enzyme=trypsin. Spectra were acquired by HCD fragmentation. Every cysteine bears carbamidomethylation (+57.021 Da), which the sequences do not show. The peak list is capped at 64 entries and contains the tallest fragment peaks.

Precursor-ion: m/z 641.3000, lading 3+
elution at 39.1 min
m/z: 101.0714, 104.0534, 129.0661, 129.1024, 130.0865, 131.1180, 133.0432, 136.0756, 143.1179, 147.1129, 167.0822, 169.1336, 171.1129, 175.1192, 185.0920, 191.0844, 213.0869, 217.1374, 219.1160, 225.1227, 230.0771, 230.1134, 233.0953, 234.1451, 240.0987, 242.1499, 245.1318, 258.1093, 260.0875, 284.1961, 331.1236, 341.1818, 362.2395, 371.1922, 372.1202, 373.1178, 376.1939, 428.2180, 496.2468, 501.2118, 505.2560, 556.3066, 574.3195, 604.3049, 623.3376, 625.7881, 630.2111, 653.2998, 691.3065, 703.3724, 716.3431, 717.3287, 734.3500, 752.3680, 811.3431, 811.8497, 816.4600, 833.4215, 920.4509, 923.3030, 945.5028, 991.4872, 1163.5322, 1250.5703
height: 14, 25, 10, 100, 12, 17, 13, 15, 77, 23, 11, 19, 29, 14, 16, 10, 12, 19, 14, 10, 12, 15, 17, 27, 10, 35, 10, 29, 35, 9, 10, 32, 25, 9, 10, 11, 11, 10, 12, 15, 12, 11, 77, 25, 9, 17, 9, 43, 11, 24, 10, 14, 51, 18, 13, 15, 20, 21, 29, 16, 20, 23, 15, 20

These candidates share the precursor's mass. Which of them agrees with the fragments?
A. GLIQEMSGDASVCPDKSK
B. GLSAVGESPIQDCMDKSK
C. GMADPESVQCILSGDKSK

Answer: A
Matches (b and y ions) = 15 for A, 4 for B and 3 for C.

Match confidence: probable
Matched peaks: y(1) 147.1129; y(2) 234.1451; y(3) 362.2395; y(5) 574.3195; y(6) 734.3500; y(7) 833.4215; y(8) 920.4509; y(9) 991.4872; y(9) 2+ 496.2468; y(11) 1163.5322; y(12) 1250.5703; y(12) 2+ 625.7881; y(13) 2+ 691.3065; b(2) 171.1129; b(3) 284.1961; y(1)-H2O 129.1024; y(1)-NH3 130.0865; y(5)-H2O 556.3066; y(6)-H2O 716.3431; y(6)-NH3 717.3287; y(15)-NH3 2+ 811.3431; a(2) 143.1179; internal-PD-CO 185.0920; internal-PD 213.0869; internal-QE-CO 230.1134; internal-QE-H2O 240.0987; internal-IQ 242.1499; internal-QE 258.1093; internal-SGD 260.0875; internal-SGDA 331.1236; internal-PDK 341.1818; internal-IQE 371.1922; internal-CPD 373.1178; internal-CPDK 501.2118; imm. Q 101.0714; imm. M 104.0534; imm. C(cam) 133.0432; y(15)-NH3 2+ M+1 811.8497